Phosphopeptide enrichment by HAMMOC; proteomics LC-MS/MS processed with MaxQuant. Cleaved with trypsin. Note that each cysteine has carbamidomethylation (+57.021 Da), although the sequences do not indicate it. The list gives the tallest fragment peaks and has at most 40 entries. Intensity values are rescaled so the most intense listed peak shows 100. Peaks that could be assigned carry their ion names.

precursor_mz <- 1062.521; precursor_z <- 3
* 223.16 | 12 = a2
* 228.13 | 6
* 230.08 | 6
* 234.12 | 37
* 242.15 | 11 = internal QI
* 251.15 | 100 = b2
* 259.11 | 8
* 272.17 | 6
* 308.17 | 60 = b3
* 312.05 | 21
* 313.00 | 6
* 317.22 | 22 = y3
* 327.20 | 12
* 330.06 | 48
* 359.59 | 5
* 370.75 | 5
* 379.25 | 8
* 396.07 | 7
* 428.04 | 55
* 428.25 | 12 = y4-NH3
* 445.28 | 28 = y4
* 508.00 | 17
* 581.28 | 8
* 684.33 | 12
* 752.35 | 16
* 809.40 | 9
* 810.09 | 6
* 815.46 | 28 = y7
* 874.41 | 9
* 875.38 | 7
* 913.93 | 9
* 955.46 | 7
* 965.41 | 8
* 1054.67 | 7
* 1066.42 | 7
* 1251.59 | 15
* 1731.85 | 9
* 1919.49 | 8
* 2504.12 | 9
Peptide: IHGVNYSISSACATSAHCIGNAVEQIQLGK (prob. 0.60); else none of these (prob. 0.40)
Precursor neutral mass: 3184.541 Da